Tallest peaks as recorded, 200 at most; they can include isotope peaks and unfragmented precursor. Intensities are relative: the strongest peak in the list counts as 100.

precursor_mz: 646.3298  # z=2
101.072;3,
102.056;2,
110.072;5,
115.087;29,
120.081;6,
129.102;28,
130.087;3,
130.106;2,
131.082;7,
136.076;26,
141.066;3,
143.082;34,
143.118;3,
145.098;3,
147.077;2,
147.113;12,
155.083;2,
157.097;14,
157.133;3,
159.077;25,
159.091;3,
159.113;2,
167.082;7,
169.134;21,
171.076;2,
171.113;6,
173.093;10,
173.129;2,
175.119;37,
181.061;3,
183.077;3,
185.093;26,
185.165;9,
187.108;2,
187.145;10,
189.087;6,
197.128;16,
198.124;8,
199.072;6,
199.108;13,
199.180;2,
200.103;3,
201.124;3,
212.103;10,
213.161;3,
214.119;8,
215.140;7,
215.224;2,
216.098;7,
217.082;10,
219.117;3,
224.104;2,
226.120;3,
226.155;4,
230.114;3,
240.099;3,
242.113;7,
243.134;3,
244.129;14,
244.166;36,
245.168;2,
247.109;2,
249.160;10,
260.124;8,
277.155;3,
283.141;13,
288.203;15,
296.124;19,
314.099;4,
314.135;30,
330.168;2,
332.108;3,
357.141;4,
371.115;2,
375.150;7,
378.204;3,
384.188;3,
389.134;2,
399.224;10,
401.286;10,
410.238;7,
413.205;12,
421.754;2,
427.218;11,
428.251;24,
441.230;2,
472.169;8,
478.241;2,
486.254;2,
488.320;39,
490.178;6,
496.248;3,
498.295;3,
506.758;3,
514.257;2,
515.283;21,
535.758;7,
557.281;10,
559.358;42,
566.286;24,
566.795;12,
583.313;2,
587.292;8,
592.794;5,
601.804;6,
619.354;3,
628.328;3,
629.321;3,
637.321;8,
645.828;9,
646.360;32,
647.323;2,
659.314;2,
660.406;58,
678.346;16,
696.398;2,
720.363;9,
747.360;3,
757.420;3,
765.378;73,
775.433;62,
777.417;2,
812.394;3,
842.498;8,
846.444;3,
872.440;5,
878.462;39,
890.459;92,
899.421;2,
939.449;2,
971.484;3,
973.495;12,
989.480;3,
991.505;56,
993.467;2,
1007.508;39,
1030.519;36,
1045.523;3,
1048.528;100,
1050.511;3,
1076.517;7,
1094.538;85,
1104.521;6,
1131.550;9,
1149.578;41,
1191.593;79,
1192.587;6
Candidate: AATGTDDTASLIR
Estimated confidence: 0.99
Modified residues: none; Formula: C52H90N16O22; Calculated monoisotopic mass: 1290.6416 Da; Mass error: +2.7 ppm; Intensity explained: 45%; Cleavages seen: 11 of 12; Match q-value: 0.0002; Residues the ladder does not order: none
Assigned peaks: y10 (1048.528), y8 (890.459), y7 (775.433), y6 (660.406), y9 (991.505), y5 (559.358), y11 (1149.578), y4 (488.320), y1 (175.119), y10-H2O (1030.519), b2 (143.082), a2 (115.087), internal-TG (159.077), y11-H2O^2+ (566.286), y2 (288.203), b3 (244.129), b4-H2O (283.141), y9-H2O (973.495), internal-TD (217.082), internal-ATG-H2O (212.103), internal-AT (173.093), y3 (401.286), internal-TGT (260.124), p-H2O^2+ (637.321), internal-TG-CO (131.082), internal-TGTD (375.150), internal-TGT-H2O (242.113), internal-TD-H2O (199.072), y12-H2O^2+ (601.804), internal-TD-CO (189.087), internal-TDD-H2O (314.099), y7-H2O (757.420), internal-TDD (332.108), b3-H2O (226.120), internal-ATG (230.114), internal-TG-H2O (141.066), internal-SL (201.124), internal-AT-CO (145.098), b5-H2O (384.188), internal-AT-H2O (155.083), internal-SL-CO (173.129)

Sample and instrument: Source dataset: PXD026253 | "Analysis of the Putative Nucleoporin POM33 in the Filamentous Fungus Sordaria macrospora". Organism(s): Sordaria macrospora. Sample details: material: mycelium; medium: biomalt maize medium (BMM), liquid; time: 3 days growth; extract: anti-TagRFP-T pulldown, in-gel tryptic digest. Protease for the digest: trypsin. For these measurements the instrument was Q Exactive HF. Charge deconvolution was applied to those fragments whose charge was readable.